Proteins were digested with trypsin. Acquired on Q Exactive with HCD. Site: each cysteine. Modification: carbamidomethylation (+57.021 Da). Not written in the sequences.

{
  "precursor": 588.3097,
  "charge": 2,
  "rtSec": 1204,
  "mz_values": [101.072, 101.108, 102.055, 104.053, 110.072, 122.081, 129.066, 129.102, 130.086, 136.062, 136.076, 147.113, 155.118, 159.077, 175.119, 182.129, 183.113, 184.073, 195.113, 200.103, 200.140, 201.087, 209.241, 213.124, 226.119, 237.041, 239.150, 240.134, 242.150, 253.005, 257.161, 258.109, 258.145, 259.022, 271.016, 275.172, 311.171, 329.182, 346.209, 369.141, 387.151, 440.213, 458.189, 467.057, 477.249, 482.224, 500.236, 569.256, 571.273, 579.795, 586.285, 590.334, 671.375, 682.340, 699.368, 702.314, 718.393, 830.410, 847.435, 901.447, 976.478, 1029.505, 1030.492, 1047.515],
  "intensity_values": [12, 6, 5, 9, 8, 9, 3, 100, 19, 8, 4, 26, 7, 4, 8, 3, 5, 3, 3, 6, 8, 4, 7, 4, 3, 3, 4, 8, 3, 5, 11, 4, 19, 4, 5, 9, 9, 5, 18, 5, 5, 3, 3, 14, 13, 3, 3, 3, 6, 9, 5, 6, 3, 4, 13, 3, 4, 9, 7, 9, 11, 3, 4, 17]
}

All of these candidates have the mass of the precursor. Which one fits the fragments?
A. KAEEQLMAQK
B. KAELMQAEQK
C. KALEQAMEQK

Answer: A

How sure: very strong
Interpreted peaks:
mz,ion
101.072,imm(Q)
101.108,a1
102.055,imm(E)
104.053,imm(M)
129.102,y1-H2O
130.086,y1-NH3
147.113,y1
182.129,b2-H2O
183.113,b2-NH3
200.103,internal AQ
200.140,b2
201.087,internal AE
242.150,internal QL
257.161,y2-H2O
258.109,internal EQ
258.145,y2-NH3
275.172,y2
311.171,b3-H2O
329.182,b3
346.209,y3
369.141,internal EEQ-H2O
387.151,internal EEQ
440.213,b4-H2O
458.189,internal AEEQ
477.249,y4
500.236,internal EEQL
569.256,b5-NH3
579.795,p-NH3(2+)
586.285,b5
590.334,y5
671.375,a6
682.340,b6-NH3
699.368,b6
718.393,y6
830.410,b7
847.435,y7
901.447,b8
976.478,y8
1029.505,b9
1030.492,y9-NH3
1047.515,y9